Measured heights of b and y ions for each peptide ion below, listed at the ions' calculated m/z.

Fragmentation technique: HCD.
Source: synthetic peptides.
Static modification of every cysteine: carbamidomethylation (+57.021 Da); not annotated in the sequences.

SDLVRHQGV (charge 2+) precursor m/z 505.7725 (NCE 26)
(118.09 43) = y1
(175.11 43) = y2
(203.07 156) = b2
(303.17 193) = y3
(316.15 287) = b3
(348.20 69) = y6++
(354.69 55) = b6++
(404.74 908) = y7++
(415.22 35) = b4
(418.72 999) = b7++
(440.23 119) = y4
(447.23 658) = b8++
(462.26 127) = y8++
(571.32 218) = b5
(596.33 412) = y5
(695.39 393) = y6
(708.38 674) = b6
(808.48 200) = y7
(836.44 45) = b7
(893.46 24) = b8
(923.51 28) = y8

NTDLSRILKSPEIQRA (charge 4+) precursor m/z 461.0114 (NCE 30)
(187.61 8) = y3++
(216.10 84) = b2
(244.15 42) = y4++
(246.16 59) = y2
(331.12 8) = b3
(357.20 999) = y6++
(374.21 568) = y3
(400.72 212) = y7++
(437.60 31) = y11+++
(452.25 50) = b12+++
(464.76 73) = y8++
(466.61 413) = y12+++
(487.30 593) = y4
(504.31 665) = y13+++
(521.31 40) = y9++
(542.65 499) = y14+++
(576.33 234) = y15+++
(577.85 64) = y10++
(616.34 251) = y5
(699.41 83) = y12++
(713.39 480) = y6
(755.96 39) = y13++
(800.43 194) = y7
(813.47 23) = y14++
(928.52 45) = y8

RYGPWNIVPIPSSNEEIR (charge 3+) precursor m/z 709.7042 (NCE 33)
(175.12 54) = y1
(288.20 81) = y2
(320.17 19) = b2
(330.67 98) = b5++
(330.67 98) = y5++
(377.19 59) = b3
(387.69 123) = b6++
(417.25 28) = y3
(444.23 141) = b7++
(466.23 290) = y8++
(474.25 19) = b4
(493.76 26) = b8++
(542.29 14) = b9++
(546.29 17) = y4
(571.30 8) = y10++
(620.83 9) = y11++
(660.33 104) = b5
(660.33 104) = y5
(747.36 91) = y6
(774.37 723) = b6
(834.40 130) = y7
(887.45 457) = b7
(931.45 829) = y8
(986.52 331) = b8
(1044.53 37) = y9
(1141.58 999) = y10
(1196.66 61) = b10
(1240.65 29) = y11

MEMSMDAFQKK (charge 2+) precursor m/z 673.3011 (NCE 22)
(147.11 124) = y1
(261.09 745) = b2
(275.21 128) = y2
(392.13 140) = b3
(403.27 42) = y3
(477.74 34) = y8++
(479.16 45) = b4
(543.26 999) = y9++
(550.33 94) = y4
(607.78 334) = y10++
(621.37 322) = y5
(725.23 169) = b6
(736.40 273) = y6
(867.44 227) = y7
(954.47 666) = y8
(1071.39 37) = b9
(1085.51 803) = y9
(1199.49 58) = b10
(1214.55 100) = y10

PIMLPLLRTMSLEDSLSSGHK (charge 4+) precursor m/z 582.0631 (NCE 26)
(147.11 106) = y1
(211.14 526) = b2
(258.13 65) = y5++
(284.17 38) = y2
(314.67 102) = y6++
(341.19 64) = y3
(342.18 285) = b3
(358.19 147) = y7++
(415.70 171) = y8++
(428.23 231) = y4
(455.27 262) = b4
(480.23 34) = y9++
(515.26 999) = y5
(583.84 39) = b10++
(624.33 920) = y17+++
(627.36 321) = b11++
(628.34 375) = y6
(662.02 214) = y18+++
(683.90 184) = b12++
(705.70 551) = y19+++
(715.37 180) = y7
(743.40 223) = y20+++
(748.42 217) = b13++
(805.94 195) = b14++
(830.40 287) = y8
(849.45 211) = b15++
(935.99 579) = y17++
(959.44 82) = y9
(993.03 73) = b18++

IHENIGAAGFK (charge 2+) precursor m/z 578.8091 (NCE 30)
(147.11 138) = y1
(251.15 437) = b2
(294.18 45) = y2
(351.20 49) = y3
(380.19 139) = b3
(422.24 32) = y4
(494.24 53) = b4
(522.27 999) = y10++
(550.30 160) = y6
(607.32 46) = b5
(663.38 39) = y7
(735.38 32) = b7
(777.43 185) = y8
(863.44 54) = b9
(906.47 578) = y9